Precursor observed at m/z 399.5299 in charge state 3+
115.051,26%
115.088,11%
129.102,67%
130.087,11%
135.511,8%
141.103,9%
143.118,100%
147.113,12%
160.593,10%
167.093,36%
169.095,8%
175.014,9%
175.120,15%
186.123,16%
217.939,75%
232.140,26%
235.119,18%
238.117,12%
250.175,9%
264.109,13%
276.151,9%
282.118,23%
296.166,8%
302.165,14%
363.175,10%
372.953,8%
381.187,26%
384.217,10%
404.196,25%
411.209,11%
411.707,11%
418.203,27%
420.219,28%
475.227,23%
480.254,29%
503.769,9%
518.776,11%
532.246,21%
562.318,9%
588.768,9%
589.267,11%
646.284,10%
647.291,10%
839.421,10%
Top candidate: H[Carbamidomethyl]SVVAGGGGGEGR
Certainty: 45%
Alternatives: [Carbamidomethyl]-HSVVAGGGGGEGR 25%
The doubt is over which residue is modified.
Measured neutral mass: 1195.568 Da
Marked peaks, assuming the first: 175.12 is y1+; 232.14 is y2+; 418.20 is y4+; 475.23 is y5+; 238.12 is y5++; 532.25 is y6+; 589.27 is y7+; 646.28 is y8+; 282.12 is b2+; 381.19 is b3+; 480.25 is b4+; 276.15 is b5++; 264.11 is b2-H2O+; 363.18 is b3-H2O+; 167.09 is a1+

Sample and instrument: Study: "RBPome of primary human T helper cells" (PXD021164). Organism(s): Homo sapiens. Recorded for this sample: material: CD4+ T helper cells (TH0 culture); treatment: UV crosslinking; extract: oligo-dT RNA interactome capture eluate, RNase treated. The digest was prepared with trypsin. Instrument: Q Exactive HF (fragmentation by HCD).